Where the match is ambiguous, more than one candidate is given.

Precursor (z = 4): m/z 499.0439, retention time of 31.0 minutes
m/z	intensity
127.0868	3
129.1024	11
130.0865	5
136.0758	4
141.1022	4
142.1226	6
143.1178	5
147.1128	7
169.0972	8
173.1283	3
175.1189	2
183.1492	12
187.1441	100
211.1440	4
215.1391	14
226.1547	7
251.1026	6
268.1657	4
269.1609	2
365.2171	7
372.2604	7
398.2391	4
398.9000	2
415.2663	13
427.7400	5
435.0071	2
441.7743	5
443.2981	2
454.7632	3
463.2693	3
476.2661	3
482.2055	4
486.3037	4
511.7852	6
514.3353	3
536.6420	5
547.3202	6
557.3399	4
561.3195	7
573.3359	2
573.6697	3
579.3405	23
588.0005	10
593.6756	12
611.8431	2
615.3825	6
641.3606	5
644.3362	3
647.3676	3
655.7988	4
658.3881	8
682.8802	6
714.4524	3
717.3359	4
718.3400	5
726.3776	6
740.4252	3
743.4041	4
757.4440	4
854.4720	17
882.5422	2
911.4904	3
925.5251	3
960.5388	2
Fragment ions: -
Proposed sequence: unknown
Measured neutral mass: 1992.146 Da

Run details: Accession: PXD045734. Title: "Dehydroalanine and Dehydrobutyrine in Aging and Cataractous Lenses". The sample material stems from Homo sapiens. Sample details: material: lens fiber cells; extract: urea-insoluble fraction; lens region: cortex. The proteins were cleaved with trypsin. Spectra were acquired by HCD fragmentation; the instrument was Q Exactive.